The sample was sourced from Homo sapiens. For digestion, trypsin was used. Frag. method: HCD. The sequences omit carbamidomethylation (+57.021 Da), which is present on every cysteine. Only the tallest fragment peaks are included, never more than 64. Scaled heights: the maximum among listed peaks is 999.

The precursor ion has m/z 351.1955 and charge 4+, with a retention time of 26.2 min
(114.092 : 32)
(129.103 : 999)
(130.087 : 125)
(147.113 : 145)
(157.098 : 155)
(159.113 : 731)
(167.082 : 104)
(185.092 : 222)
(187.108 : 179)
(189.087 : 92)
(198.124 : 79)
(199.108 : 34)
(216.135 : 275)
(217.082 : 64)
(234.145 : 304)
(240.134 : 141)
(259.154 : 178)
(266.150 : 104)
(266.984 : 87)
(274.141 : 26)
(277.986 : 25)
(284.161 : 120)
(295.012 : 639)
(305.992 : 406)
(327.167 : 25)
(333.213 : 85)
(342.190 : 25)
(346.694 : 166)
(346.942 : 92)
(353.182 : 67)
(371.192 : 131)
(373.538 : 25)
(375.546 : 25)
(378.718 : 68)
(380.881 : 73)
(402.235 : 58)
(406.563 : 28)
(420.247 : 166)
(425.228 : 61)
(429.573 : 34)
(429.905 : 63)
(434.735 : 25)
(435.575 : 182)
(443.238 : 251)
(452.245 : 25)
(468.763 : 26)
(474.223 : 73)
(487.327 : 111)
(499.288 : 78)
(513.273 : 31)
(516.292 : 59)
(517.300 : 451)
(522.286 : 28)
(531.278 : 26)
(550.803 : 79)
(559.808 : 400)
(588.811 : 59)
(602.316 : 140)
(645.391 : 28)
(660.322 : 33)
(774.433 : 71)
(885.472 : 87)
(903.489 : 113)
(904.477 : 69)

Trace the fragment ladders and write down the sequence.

Taking the precursor at m/z 351.1955 with its charge of 4+, we get a neutral mass of 1400.753 Da.

With water plus a proton (19.018) as the starting point, the y ladder from the C-terminus reads:
y1 147.113: +128.095 = K
y2 234.145: +87.032 = S
y3 333.213: +99.068 = V
y4 420.247: +87.034 = S
y5 517.300: +97.053 = P
y6 645.391: +128.091 = K
y7 774.433: +129.042 = E
y8 903.489: +129.056 = E
MH+ minus the last y ion: 498.27 = residues not identified by this step

b series read N-terminus first; origin at a proton (1.007):
b2 185.092: +184.085 = a gap that may be P + S (this step gives no order)
b3 284.161: +99.069 = V
b4 371.192: +87.031 = S
b5 499.288: +128.096 = K
b 885.472: +386.184 = residues not identified by this step

Sequence with mass gaps: [184.085]VSKEEKPSVSK.

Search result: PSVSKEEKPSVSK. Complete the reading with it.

The gap of 184.085 is PS, calculated 184.085.
The whole peptide comes to 1400.751 Da, against 1400.753 measured.

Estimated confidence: confident, 99%
Peak labels:
- y1-18, 129.103
- internal SV-28, 159.113
- y5, 517.300
- y10^2+, 559.808
- y2, 234.145
- y2-18, 216.135
- b8^2+, 443.238
- b2, 185.092
- y12^3+, 435.575
- internal SV, 187.108
- y5^2+, 259.154
- parent-18^4+, 346.694
- y4, 420.247
- a2, 157.098
- y1, 147.113
- b4, 371.192
- y1-17, 130.087
- b3, 284.161
- y8, 903.489
- b2-18, 167.082
- b3-18, 266.150
- parent-17^4+, 346.942
- b8, 885.472
- y3, 333.213
- y10-18^2+, 550.803
- b5, 499.288
- internal SKEE, 474.223
- y7, 774.433
- y7-18^2+, 378.718
- b4-18, 353.182
- y9^2+, 516.292
- y4-18, 402.235
- y11^3+, 406.563
- y6, 645.391
- internal SVS, 274.141
- y8^2+, 452.245
- y10^3+, 373.538